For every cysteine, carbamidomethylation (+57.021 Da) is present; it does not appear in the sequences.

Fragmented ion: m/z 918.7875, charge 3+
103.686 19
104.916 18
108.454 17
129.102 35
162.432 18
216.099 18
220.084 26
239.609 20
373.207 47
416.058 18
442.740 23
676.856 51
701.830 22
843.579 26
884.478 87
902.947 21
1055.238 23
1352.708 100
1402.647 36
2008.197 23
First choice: SKADDAVSDANTNLPNGSLPDVSLPEK
Probability: 0.60
Alternatives: other (0.40)
Identified fragments: 129.10 y1-H2O, 216.10 NT internal, 373.21 y3, 442.74 y8(2+), 676.86 y13(2+), 701.83 b14(2+), 884.48 y8, 1352.71 y13, 1402.65 b14

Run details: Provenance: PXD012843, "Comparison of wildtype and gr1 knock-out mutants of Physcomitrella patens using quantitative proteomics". Sample: Physcomitrium patens. The sample: material: protonema; treatment: low light; mixed genotypes: wild type background (plastid roGFP2 sensor line) and gr1 knockout. Digestion of the proteins employed trypsin. Note that the data were acquired on Q Exactive with HCD fragmentation.